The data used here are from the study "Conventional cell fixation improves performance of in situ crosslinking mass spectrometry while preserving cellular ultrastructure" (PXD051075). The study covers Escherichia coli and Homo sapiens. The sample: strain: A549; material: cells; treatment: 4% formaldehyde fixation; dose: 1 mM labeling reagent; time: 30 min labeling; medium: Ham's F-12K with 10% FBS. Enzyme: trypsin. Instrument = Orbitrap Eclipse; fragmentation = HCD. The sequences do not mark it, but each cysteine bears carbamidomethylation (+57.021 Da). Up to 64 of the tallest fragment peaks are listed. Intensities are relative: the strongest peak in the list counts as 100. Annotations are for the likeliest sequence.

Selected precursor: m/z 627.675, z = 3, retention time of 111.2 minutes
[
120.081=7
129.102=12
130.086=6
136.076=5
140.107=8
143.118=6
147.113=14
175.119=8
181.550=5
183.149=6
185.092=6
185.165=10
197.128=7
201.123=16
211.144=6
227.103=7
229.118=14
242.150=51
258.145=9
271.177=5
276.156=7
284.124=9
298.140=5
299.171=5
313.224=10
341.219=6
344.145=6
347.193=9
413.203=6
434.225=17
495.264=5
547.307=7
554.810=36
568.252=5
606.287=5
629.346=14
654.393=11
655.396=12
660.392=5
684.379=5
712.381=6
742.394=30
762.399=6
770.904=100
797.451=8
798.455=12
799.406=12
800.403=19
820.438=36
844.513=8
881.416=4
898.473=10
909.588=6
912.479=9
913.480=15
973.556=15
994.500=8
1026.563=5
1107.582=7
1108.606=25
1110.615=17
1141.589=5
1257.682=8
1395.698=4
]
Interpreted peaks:
147.113 y(1)+ +K
276.156 y(2)+ +E
347.193 y(3)+ +A
434.225 y(4)+ +S
547.307 y(5)+ +L
660.392 y(6)+ +L
844.513 y(7)+ +K(prop)
973.556 y(8)+ +E
1110.615 y(9)+ +H
1257.682 y(10)+ +F
629.346 y(10)++
742.394 y(12)++ +PE
770.904 y(13)++ +G
820.438 y(14)++ +V
242.150 b(3)+ +AGL
341.219 b(4)+ +V
129.102 y(1)-H2O+
130.086 y(1)-NH3+
258.145 y(2)-H2O+
313.224 a(4)+
201.123 internal LS
227.103 internal PE
284.124 internal GPE
120.081 imm(F)
Call: AGLVGPEFHEK(prop)LLSAEK
P(correct): 90%
Formula: C86H137N21O26
Matched intensity: 55%
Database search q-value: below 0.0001
Species: Homo sapiens
Observed mass: 1880.003 Da
Residues the ladder does not order: A1-L3, P6-E7